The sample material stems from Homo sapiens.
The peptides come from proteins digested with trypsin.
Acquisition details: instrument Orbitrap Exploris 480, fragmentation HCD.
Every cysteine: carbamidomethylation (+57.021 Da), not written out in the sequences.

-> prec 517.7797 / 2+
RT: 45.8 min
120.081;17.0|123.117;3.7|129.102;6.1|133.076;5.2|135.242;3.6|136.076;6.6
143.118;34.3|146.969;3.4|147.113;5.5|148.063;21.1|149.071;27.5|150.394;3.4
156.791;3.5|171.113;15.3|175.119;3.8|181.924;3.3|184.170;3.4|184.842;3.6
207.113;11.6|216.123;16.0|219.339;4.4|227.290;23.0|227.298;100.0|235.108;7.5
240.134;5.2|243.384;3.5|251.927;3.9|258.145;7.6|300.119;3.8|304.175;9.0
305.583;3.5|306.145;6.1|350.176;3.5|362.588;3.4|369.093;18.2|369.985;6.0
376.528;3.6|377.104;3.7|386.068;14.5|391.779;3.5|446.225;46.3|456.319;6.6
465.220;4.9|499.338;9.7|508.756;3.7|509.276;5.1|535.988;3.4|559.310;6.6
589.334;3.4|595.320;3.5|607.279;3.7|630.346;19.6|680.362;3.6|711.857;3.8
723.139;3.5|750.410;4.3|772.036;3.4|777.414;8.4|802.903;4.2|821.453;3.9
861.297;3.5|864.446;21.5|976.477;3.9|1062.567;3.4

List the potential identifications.
GISFAIPSDK - confident, 99%

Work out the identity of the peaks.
{"immonium F": 120.081, "y(1)-H2O": 129.102, "a(2)": 143.118, "y(1)": 147.113, "b(2)": 171.113, "b(3)-H2O": 240.134, "b(3)": 258.145, "internal PSD": 300.119, "internal SFA": 306.145, "y(4)": 446.225, "y(5)": 559.310, "b(6)": 589.334, "y(6)": 630.346, "y(7)": 777.414, "y(8)": 864.446}

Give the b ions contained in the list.
b2, b3 and b6.

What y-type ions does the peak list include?
y1, y4, y5, y6, y7 and y8.